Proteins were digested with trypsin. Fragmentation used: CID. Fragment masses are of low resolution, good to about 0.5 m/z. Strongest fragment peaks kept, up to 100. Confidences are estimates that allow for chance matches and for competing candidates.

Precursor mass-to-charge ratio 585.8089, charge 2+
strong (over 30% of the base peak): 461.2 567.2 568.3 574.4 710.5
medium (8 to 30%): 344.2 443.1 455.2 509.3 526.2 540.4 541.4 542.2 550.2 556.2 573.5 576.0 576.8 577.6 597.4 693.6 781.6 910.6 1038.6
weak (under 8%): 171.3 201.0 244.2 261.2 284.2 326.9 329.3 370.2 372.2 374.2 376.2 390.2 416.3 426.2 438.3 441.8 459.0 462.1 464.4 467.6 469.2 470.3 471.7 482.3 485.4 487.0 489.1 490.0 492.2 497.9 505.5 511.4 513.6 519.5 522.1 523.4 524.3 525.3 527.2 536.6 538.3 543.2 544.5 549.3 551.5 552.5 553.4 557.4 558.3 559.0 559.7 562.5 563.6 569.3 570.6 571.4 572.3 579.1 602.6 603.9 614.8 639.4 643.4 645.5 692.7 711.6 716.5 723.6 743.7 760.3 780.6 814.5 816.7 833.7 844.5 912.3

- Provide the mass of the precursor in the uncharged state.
  Neutral mass: 1169.603 Da; formula: (m/z − 1.00728) × 2.

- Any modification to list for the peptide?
  Negative.

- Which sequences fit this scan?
  LAAAQAAIAEQN (almost certain, 99%)

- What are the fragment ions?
  244.2  y2-NH3
261.2  y2
372.2  y3-H2O
390.2  y3
438.3  b5-NH3
443.1  y4-H2O
455.2  b5
461.2  y4
462.1  y4 M+1
509.3  b6-NH3
526.2  b6
527.2  b6 M+1
556.2  y5-H2O
574.4  y5
576.8  precursor-H2O++
597.4  b7
645.5  y6
693.6  b8-NH3
710.5  b8
711.6  b8 M+1
716.5  y7
781.6  b9
844.5  y8
910.6  b10
1038.6  b11

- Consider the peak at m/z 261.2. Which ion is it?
  The identity of the m/z 261.2 peak is y2: the last 2 residues (QN), charge 1+.